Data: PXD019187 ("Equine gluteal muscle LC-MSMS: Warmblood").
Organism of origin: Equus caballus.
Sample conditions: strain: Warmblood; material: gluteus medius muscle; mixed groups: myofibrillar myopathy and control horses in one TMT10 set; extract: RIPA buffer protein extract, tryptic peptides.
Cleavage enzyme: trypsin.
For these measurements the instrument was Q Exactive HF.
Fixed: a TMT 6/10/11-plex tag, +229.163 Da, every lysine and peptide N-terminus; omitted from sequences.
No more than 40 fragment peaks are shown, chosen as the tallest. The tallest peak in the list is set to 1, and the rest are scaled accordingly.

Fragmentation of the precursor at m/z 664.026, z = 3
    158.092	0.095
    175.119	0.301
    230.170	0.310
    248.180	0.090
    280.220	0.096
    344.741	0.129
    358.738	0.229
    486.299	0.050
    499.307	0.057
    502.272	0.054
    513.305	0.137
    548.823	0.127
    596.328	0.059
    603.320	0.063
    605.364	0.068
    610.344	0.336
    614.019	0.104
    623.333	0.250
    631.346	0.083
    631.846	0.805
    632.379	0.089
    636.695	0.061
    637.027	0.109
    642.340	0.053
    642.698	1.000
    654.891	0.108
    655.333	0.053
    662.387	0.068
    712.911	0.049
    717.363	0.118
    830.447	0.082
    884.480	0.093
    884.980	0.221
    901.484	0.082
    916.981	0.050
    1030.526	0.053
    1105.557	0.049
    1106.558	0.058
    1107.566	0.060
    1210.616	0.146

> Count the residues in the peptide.
14 residues.

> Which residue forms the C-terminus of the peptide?
Arginine, written R.

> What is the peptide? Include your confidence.
KEPM[+15.9949]EALNTAQGAR
Conf.: 99%

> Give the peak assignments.
175.12 y1; 502.27 y5; 603.32 y6; 717.36 y7; 830.45 y8; 901.48 y9; 1030.53 y10; 358.74 b2++; 158.09 y1-NH3; 1210.62 y12-CH4SO; 642.70 precursor-CH4SO+++; 230.17 cleaved tag

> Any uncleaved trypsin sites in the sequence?
The missed-cleavage count is 1, with no cut after K1.

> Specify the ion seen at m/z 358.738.
m/z 358.738 corresponds to b2++, i.e. the first 2 residues (KE), charge 2+.